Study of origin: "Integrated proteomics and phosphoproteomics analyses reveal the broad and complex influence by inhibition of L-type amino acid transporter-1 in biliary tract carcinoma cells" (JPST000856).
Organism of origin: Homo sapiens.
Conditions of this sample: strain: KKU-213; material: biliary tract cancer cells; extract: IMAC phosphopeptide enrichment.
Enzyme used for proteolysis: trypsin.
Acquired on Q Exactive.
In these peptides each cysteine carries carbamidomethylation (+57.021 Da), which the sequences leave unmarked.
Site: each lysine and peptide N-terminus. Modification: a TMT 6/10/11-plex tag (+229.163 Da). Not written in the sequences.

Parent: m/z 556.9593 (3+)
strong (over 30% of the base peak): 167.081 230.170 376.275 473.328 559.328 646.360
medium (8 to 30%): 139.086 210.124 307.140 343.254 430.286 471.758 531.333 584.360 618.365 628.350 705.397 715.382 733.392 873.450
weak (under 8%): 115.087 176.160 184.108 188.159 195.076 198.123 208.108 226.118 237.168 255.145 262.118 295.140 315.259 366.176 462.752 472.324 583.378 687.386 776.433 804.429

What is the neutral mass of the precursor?
Take the m/z, subtract 1.00728, multiply what remains by 3, and you get 1667.856 Da.

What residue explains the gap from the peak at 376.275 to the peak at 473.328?
That is a gap of 97.053, so it matches proline (P) (residue mass 97.053).

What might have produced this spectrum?
LSESSAS[Phospho]PQPK, confident, 99%

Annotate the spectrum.
* 198.12 = int PQ-28
* 226.12 = int PQ
* 230.17 = intact tag
* 237.17 = y2^2
* 315.26 = a1
* 343.25 = b1
* 376.28 = y1
* 430.29 = b2
* 473.33 = y2
* 531.33 = a3
* 559.33 = b3
* 583.38 = y3-18
* 584.36 = y3-17
* 618.37 = a4
* 628.35 = b4-18
* 646.36 = b4
* 705.40 = a5
* 715.38 = b5-18
* 733.39 = b5
* 776.43 = a6
* 804.43 = b6
* 873.45 = b7-98